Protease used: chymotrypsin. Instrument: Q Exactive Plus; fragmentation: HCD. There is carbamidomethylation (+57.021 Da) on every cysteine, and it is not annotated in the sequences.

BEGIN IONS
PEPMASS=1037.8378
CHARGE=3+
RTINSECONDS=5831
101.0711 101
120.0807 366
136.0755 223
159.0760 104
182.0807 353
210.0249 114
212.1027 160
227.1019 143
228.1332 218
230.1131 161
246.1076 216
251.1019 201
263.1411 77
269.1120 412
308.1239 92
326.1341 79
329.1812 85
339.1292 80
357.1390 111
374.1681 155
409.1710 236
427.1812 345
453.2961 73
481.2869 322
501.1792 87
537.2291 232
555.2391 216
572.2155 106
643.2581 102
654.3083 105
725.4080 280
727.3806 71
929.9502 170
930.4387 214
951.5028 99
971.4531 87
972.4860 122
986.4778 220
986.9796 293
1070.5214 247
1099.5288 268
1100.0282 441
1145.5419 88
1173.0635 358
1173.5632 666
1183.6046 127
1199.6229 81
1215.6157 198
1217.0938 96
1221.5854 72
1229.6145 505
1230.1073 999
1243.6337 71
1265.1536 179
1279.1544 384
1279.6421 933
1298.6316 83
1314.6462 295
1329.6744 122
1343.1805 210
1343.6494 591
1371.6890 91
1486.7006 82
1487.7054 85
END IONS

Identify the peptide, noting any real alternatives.
RNPIPFPETFDGDTDRLPEFIVQTGSY
Estimated confidence: very strong

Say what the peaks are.
m/z 1230.1073: b(21)++ M+1
m/z 1173.5632: b(20)++ M+1
m/z 1229.6145: b(21)++
m/z 1100.0282: b(19)++ M+1
m/z 269.1120: y(2)
m/z 1279.1544: b(22)++
m/z 120.0807: immonium F
m/z 1173.0635: b(20)++
m/z 182.0807: y(1)
m/z 427.1812: y(4)
m/z 481.2869: b(4)
m/z 1314.6462: b(11)
m/z 986.9796: b(17)++ M+1
m/z 725.4080: b(6)
m/z 1099.5288: b(19)++
m/z 409.1710: y(4)-H2O
m/z 537.2291: y(5)-H2O
m/z 136.0755: immonium Y
m/z 986.4778: b(17)++
m/z 228.1332: internal VQ
m/z 555.2391: y(5)
m/z 246.1076: internal TGS
m/z 1343.1805: b(23)++
m/z 251.1019: y(2)-H2O
m/z 929.9502: b(16)++
m/z 230.1131: internal QT
m/z 212.1027: internal NP
m/z 374.1681: internal FPE
m/z 227.1019: internal PE
m/z 654.3083: y(6)
m/z 159.0760: internal TG
m/z 101.0711: immonium Q
m/z 951.5028: b(8)
m/z 308.1239: y(3)-H2O
m/z 1145.5419: y(20)++
m/z 329.1812: internal VQT
m/z 1487.7054: b(13) M+1
m/z 1486.7006: b(13)
m/z 1199.6229: b(10)
m/z 326.1341: y(3)
m/z 453.2961: a(4)

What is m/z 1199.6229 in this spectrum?
The ion b(10) accounts for m/z 1199.6229: the first 10 residues (RNPIPFPETF), charge 1+.

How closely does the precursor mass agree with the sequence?
The expected m/z is 1037.8401, making the error -2.2 ppm.